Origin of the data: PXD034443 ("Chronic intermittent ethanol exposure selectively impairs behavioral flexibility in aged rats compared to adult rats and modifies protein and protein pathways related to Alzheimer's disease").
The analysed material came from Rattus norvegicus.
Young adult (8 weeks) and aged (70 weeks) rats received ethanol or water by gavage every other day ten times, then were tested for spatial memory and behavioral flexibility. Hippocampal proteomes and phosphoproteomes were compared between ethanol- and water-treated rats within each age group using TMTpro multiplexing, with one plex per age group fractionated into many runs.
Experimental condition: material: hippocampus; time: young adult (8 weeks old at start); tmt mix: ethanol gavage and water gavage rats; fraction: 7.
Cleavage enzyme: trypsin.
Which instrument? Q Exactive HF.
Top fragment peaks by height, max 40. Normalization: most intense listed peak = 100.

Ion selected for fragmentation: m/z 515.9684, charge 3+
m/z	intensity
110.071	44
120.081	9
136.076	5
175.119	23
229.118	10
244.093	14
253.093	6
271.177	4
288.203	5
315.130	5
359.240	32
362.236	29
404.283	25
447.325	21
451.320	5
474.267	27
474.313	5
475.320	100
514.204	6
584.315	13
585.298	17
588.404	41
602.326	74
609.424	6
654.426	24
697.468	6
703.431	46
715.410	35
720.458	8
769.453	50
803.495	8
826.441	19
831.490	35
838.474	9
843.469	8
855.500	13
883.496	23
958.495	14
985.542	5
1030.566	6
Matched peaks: 175.119 = y1, 229.118 = internal-ID, 244.093 = internal-DQ, 271.177 = y2-NH3, 288.203 = y2, 315.130 = internal-QDA, 359.240 = y3, 362.236 = b1, 447.325 = a2, 474.267 = y4, 475.320 = b2, 584.315 = y5-H2O, 585.298 = y5-NH3, 588.404 = b3, 602.326 = y5, 703.431 = b4, 715.410 = y6, 803.495 = a5, 826.441 = y7-NH3, 831.490 = b5, 843.469 = y7, 958.495 = y8
Proposed peptide: [+304.2071]-GIIDQIQDALR
P(correct): 99%
PTMs: a TMTpro tag on the N-terminus
Calculated monoisotopic mass: 1544.8847 Da
Precursor mass error: -0.9 ppm
Backbone bonds with an ion: 10 of 10
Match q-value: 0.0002
Source protein: Transmembrane protein 94 (Tmem94, A0A8I6AA40)
Protein positions: 184-194
Organism: Rattus norvegicus
Order taken from the database: none